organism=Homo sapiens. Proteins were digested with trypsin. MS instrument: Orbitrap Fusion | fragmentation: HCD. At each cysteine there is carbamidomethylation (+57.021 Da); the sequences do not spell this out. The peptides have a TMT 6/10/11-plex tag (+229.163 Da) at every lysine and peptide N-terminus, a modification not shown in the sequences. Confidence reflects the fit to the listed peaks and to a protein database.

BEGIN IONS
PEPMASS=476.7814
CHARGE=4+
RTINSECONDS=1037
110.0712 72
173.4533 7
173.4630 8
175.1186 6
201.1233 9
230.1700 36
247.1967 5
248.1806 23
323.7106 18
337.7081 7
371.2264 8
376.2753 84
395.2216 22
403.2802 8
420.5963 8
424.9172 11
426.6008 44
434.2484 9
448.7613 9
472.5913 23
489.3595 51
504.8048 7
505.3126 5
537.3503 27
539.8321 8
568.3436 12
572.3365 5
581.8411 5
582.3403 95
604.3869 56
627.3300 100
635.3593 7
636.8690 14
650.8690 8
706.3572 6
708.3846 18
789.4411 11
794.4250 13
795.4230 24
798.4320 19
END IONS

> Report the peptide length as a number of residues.
Its length is 13 residues.

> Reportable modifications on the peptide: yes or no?
No, nothing to report.

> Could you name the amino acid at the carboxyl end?
Lysine [K].

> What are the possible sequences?
PGQDIRPIGHDIK - 99%

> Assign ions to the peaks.
imm. H = 110.0712; cleaved tag = 230.1700; y4^2+ = 371.2264; y1 = 376.2753; y9^3+ = 426.6008; b10^3+ = 434.2484; b6^2+ = 448.7613; b11^3+ = 472.5913; y2 = 489.3595; y7^2+ = 504.8048; b9^2+ = 582.3403; y3 = 604.3869; b4 = 627.3300; b10^2+ = 650.8690; b11^2+ = 708.3846

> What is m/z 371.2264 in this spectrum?
m/z 371.2264 is identified as y4^2+, representing the last 4 residues (HDIK), charge 2+.